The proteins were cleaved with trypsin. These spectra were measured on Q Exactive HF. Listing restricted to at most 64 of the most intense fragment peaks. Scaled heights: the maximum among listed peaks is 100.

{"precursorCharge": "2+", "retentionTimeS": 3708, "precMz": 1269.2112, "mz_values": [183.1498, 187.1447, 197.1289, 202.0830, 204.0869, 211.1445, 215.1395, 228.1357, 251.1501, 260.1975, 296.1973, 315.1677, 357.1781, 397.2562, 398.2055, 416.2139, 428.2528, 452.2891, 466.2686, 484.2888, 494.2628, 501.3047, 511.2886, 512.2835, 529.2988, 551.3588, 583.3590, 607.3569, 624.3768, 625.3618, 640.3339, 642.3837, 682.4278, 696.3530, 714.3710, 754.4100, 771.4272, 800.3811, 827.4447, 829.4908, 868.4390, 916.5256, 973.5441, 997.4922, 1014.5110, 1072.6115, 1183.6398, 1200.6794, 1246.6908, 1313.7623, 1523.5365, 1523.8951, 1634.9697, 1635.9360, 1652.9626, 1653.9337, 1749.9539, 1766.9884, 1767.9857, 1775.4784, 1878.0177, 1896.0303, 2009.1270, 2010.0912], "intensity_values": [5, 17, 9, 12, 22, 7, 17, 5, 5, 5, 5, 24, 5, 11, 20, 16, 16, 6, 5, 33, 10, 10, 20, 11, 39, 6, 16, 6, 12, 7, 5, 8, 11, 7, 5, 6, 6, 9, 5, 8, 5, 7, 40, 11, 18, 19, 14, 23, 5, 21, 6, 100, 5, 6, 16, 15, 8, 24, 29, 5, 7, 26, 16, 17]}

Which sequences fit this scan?
TISNLLENEPIIQVGSFVVSHLK (0.99)

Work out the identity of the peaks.
y(14) = 1523.8951; y(9) = 973.5441; b(5) = 529.2988; y(4) = 484.2888; y(16) iso1 = 1767.9857; y(17) = 1896.0303; int. ISN = 315.1677; y(16) = 1766.9884; y(11) = 1200.6794; y(12) = 1313.7623; b(4)-H2O = 398.2055; b(5)-H2O = 511.2886; y(10) = 1072.6115; b(9) = 1014.5110; a(2) = 187.1447; b(2) = 215.1395; y(5) = 583.3590; int. ISNL = 428.2528; b(4) = 416.2139; y(18) = 2009.1270; y(11)-NH3 = 1183.6398; b(6)-H2O = 624.3768; int. SN = 202.0830; y(3) = 397.2562; y(6) = 682.4278; b(9)-NH3 = 997.4922; a(5) = 501.3047; b(2)-H2O = 197.1289; y(7) = 829.4908; b(6) = 642.3837; y(16)-NH3 = 1749.9539; b(6)-NH3 = 625.3618; y(17)-H2O = 1878.0177; int. PI = 211.1445; y(8) = 916.5256; int. PIIQV = 551.3588; b(7) = 771.4272; int. PIIQ = 452.2891; int. HL = 251.1501; int. PI-CO = 183.1498; int. NL = 228.1357; int. LEN = 357.1781; y(2) = 260.1975; b(8)-NH3 = 868.4390

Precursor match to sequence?
theoretical_mz=1269.2023; error=+7.0 ppm.

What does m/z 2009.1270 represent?
The annotation at m/z 2009.1270 is y(18), which stands for the last 18 residues (LENEPIIQVGSFVVSHLK), charge 1+.